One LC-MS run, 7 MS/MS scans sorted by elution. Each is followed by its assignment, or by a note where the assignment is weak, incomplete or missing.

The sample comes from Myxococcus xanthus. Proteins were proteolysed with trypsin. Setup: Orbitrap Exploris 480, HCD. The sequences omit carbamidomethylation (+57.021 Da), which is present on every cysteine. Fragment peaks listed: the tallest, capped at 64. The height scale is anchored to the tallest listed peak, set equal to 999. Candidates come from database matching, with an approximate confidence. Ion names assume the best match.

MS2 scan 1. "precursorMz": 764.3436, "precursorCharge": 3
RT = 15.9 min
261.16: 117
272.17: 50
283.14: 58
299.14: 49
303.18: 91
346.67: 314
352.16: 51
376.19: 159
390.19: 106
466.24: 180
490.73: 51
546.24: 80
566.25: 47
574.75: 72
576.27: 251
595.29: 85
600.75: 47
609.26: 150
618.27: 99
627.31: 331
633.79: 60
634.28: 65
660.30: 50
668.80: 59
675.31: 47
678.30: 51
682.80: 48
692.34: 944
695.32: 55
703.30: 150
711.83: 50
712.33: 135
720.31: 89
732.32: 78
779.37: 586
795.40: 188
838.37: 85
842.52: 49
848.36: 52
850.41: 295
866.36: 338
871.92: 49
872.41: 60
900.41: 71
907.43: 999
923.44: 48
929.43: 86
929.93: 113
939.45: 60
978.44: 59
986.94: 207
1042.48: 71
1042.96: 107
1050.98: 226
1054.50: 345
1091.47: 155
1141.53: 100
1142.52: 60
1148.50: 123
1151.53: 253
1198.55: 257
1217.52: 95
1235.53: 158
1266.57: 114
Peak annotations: no assignments
Peptide: not identified
Precursor neutral mass: 2290.009 Da

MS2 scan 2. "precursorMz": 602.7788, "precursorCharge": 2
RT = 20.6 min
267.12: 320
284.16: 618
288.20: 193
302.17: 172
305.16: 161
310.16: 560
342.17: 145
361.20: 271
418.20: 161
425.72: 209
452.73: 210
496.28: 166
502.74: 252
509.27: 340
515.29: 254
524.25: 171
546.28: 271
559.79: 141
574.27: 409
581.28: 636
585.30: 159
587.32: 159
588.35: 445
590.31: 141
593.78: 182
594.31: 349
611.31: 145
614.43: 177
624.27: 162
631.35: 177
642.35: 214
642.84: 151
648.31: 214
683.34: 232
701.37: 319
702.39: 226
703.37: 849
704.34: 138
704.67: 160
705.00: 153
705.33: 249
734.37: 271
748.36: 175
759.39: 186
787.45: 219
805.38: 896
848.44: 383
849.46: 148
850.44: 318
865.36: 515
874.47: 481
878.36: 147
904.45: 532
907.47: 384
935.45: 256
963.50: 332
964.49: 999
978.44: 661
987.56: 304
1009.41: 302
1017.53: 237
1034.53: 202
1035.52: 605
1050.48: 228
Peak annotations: [(361.20, "y2 +WR"), (524.25, "y3 +Y"), (581.28, "y4 +G"), (935.45, "y5 +K[Biotin]"), (1050.48, "y6 +D"), (574.27, "y7++ +P"), (624.27, "b4"), (593.78, "parent-H2O++")]
Peptide: GPDK[Biotin]GYWR
Assignment confidence: 40%
Precursor neutral mass: 1203.543 Da

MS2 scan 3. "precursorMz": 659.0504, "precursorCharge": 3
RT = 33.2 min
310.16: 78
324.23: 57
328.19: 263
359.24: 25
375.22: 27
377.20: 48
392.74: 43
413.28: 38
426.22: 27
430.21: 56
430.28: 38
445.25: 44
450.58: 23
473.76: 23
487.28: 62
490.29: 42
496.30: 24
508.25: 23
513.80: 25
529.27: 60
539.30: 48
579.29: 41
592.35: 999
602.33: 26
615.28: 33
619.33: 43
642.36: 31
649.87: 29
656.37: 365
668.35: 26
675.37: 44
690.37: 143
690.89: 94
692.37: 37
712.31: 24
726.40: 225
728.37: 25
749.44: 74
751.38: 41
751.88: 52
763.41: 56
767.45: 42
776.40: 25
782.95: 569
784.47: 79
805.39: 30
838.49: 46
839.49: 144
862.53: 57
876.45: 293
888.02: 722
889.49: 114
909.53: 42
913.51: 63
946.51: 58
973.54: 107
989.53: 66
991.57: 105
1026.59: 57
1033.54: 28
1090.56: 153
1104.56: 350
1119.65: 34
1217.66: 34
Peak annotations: [(359.24, "y3 +IAR"), (430.28, "y4 +A"), (656.37, "y6 +PE"), (784.47, "y7 +K"), (392.74, "y7++"), (913.51, "y8 +E"), (1026.59, "y9 +L"), (513.80, "y9++"), (690.89, "y10++ +K[Biotin]"), (726.40, "y11++ +A"), (782.95, "y12++ +I"), (839.49, "y13++ +I"), (888.02, "y14++ +P"), (592.35, "y14+++"), (324.23, "int(PII)"), (539.30, "int(IAK[Biotin])"), (668.35, "int(AK[Biotin]LE)"), (749.44, "int(PIIAK[Biotin])")]
Peptide: TVPIIAK[Biotin]LEKPEAIAR
Assignment confidence: 90%
Modifications: biotinylation on K7 | Calculated mass: 1974.1336 Da | Precursor error: -2.1 ppm | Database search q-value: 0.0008 | Precursor neutral mass: 1974.129 Da

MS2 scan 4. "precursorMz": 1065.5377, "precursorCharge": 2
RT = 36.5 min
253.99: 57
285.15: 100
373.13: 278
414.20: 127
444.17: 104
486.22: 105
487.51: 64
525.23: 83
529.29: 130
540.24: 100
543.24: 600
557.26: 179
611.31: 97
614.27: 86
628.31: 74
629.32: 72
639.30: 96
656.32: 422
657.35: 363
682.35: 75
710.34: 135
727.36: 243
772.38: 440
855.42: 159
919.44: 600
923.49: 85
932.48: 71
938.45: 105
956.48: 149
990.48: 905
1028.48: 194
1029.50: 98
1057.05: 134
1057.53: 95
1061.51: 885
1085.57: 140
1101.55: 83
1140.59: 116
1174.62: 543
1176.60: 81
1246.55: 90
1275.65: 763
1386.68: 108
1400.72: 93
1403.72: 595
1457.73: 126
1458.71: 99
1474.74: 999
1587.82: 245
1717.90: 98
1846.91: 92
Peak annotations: [(529.29, "y2 +K[Biotin]R"), (657.35, "y3 +Q"), (772.38, "y4 +D"), (919.44, "y5 +F"), (990.48, "y6 +A"), (1061.51, "y7 +A"), (1174.62, "y8 +L"), (1275.65, "y9 +T"), (1403.72, "y10 +Q"), (1474.74, "y11 +A"), (1587.82, "y12 +I"), (285.15, "b3 +AVN"), (414.20, "b4 +E"), (543.24, "b5 +E"), (656.32, "b6 +I"), (727.36, "b7 +A"), (855.42, "b8 +Q"), (956.48, "b9 +T"), (1140.59, "b11 +LA"), (629.32, "y9-H2O++"), (1386.68, "y10-NH3"), (1457.73, "y11-NH3"), (525.23, "b5-H2O"), (639.30, "b6-NH3"), (710.34, "b7-NH3"), (938.45, "b9-H2O"), (373.13, "int(NEE)")]
Peptide: AVNEEIAQTLAAFDQK[Biotin]R
Assignment confidence: 90%
Modifications: biotinylation on K16 | Calculated mass: 2129.0575 Da | Precursor error: +1.6 ppm | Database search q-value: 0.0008 | Precursor neutral mass: 2129.061 Da

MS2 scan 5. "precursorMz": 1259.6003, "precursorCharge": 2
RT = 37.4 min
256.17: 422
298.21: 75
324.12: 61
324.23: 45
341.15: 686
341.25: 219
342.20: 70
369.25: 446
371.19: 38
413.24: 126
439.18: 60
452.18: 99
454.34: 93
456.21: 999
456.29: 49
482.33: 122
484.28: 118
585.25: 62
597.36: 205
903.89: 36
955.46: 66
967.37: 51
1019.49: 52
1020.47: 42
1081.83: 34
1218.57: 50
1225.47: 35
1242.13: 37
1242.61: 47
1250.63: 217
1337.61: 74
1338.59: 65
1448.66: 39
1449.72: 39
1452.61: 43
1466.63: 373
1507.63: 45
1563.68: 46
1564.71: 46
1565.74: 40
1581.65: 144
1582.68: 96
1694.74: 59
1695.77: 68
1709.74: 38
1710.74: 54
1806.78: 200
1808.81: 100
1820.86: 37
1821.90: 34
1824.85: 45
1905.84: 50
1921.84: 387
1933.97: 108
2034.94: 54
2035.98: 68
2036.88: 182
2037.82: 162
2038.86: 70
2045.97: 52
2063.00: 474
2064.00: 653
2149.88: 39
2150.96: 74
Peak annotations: [(456.21, "y4"), (585.25, "y5 +E"), (1921.84, "y16"), (2036.88, "y17 +D"), (256.17, "b3 +LAA"), (369.25, "b4 +L"), (482.33, "b5 +L"), (597.36, "b6 +D"), (1820.86, "b16"), (2063.00, "b18 +LE"), (341.15, "y3-H2O"), (439.18, "y4-NH3"), (1806.78, "y15-H2O"), (903.89, "y15-H2O++"), (2045.97, "b18-NH3"), (341.25, "a4"), (454.34, "a5"), (298.21, "int(ALL)"), (342.20, "int(LLD)"), (413.24, "int(ALLD)"), (2064.00, "b18 isotope")]
Peptide: LAALLDPDSFEEFDKELEPQDP
Assignment confidence: 90%
Modifications: none | Calculated mass: 2517.1799 Da | Precursor error: +2.4 ppm | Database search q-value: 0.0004 | Precursor neutral mass: 2517.186 Da

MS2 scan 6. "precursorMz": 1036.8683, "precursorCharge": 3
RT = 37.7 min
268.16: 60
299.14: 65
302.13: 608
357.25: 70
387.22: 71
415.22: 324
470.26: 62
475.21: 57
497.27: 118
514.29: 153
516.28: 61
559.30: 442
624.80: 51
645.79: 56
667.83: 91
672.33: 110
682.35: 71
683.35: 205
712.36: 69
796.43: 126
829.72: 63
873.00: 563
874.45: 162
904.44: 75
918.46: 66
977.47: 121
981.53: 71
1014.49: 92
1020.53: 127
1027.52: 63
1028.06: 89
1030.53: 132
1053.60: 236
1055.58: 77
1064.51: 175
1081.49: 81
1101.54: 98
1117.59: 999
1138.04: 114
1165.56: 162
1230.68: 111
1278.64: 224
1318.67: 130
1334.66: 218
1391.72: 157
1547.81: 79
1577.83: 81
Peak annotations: [(357.25, "y3 +LPK"), (1020.53, "y10"), (1117.59, "y11 +P"), (559.30, "y11++"), (1230.68, "y12 +L"), (302.13, "b3 +SDV"), (415.22, "b4 +I"), (514.29, "b5 +V"), (1318.67, "b13"), (1053.60, "y11-CH4SO"), (712.36, "b7-H2O"), (387.22, "a4"), (1030.53, "parent-NH3+++"), (268.16, "int(LPG)")]
Peptide: SDVIVTDGGDVFLLETNTLPGM[Oxidation]TASSLLPK selected as M+2
Assignment confidence: 75%
Close rivals: SDVIVTDGGDVFLLETN[Deamidated]TLPGM[Oxidation]TASSLLPK selected as M+1 10%
Precursor neutral mass: 3107.583 Da (M+2 peak)

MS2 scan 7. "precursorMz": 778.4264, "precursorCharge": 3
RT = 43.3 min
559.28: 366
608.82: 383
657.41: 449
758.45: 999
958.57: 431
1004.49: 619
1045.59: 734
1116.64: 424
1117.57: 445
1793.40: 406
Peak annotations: [(657.41, "y6"), (758.45, "y7 +T"), (958.57, "y9 +SL"), (1045.59, "y10 +S"), (1116.64, "y11 +A"), (1004.49, "b9"), (1117.57, "b10 +L")]
Peptide: LVDM[Oxidation]GVEPFLVASSLTGILAQR selected as M+1
Assignment confidence: 85%
Modifications: oxidation on M4 | Calculated mass: 2331.2508 Da | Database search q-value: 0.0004 | Precursor neutral mass: 2332.257 Da (M+1 peak)